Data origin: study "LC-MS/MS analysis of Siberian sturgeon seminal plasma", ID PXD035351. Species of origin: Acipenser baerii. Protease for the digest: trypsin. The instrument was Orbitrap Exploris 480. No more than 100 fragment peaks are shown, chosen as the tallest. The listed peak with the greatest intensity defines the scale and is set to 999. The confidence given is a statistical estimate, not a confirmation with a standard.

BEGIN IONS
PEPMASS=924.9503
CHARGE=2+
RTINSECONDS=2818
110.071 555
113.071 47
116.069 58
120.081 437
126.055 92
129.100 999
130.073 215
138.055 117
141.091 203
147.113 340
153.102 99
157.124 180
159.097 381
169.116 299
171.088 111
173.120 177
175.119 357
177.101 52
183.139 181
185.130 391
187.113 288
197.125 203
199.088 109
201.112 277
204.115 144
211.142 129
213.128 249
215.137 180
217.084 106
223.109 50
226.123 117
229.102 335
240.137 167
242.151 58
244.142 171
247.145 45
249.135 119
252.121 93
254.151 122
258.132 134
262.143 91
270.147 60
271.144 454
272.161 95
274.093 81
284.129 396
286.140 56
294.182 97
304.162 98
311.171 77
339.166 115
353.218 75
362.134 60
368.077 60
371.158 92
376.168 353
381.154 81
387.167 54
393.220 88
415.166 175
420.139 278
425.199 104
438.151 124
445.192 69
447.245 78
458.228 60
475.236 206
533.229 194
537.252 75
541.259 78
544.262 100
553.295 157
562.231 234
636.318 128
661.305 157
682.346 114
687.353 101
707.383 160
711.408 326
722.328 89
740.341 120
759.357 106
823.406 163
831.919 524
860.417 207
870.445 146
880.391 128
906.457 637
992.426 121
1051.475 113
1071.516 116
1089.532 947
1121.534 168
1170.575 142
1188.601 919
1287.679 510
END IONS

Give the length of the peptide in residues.
A total of 16 residues.

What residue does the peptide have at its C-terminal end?
That is lysine (K).

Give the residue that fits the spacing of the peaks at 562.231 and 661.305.
The residue matching the gap of 99.074 is valine (V), residue mass 99.068.

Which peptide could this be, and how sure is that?
DAPMFVVGVNHEKYDK, probability 99%

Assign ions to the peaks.
147.113: y1, 262.143: y2, 425.199: y3, 553.295: y4, 682.346: y5, 1089.532: y9, 1188.601: y10, 1287.679: y11, 831.919: y14^2, 284.129: b3, 415.166: b4, 562.231: b5, 661.305: b6, 1071.516: y9-18, 1170.575: y10-18, 823.406: y14-17^2, 387.167: a4, 376.168: int PMF, 381.154: int NHE, 475.236: int PMFV, 110.071: imm. H, 120.081: imm. F

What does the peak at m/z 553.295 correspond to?
Assignment for m/z 553.295: y4, i.e. the last 4 residues (KYDK), charge 1+.

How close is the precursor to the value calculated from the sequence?
Computed m/z 924.9511, giving -0.9 ppm error.